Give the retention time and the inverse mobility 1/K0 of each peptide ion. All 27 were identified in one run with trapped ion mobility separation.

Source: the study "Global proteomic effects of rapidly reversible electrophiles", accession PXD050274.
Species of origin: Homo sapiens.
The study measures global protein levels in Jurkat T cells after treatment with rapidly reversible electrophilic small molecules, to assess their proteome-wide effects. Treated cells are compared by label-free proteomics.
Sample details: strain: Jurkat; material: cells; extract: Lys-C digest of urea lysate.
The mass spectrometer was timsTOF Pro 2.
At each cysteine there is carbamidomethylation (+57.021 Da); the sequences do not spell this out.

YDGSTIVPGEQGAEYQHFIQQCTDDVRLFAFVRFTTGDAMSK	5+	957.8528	47.6	1.048
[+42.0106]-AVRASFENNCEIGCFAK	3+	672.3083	34.6	0.868
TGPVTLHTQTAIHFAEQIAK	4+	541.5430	34.8	0.820
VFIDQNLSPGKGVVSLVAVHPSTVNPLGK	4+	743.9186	39.7	1.003
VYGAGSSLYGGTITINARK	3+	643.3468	30.2	0.916
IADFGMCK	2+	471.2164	26.8	0.758
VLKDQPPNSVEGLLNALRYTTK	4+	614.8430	41.6	0.849
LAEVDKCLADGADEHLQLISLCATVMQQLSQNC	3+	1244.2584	48.0	1.162
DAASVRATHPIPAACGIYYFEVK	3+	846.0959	35.9	0.988
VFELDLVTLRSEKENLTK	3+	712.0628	36.8	0.907
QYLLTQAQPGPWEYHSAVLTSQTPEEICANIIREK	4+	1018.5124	41.4	1.071
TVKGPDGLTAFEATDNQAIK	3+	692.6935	31.4	0.946
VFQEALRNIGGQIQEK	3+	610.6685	31.5	0.856
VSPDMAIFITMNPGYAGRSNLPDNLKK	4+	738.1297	40.1	0.950
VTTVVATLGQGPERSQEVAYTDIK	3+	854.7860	32.7	1.054
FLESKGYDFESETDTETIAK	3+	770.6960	31.5	0.909
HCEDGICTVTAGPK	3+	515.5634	21.1	0.769
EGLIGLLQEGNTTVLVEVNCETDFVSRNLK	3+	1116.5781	52.4	1.082
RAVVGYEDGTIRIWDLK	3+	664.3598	35.6	0.925
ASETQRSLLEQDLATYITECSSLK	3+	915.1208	43.5	0.971
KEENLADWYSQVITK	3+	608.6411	38.2	0.774
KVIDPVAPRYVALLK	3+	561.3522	32.8	0.886
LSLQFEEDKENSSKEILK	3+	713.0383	29.5	0.937
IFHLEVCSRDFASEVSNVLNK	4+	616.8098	41.3	0.759
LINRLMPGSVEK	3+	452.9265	26.8	0.746
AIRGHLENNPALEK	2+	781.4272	18.8	0.989
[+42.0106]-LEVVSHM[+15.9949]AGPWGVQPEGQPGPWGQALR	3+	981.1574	40.2	0.997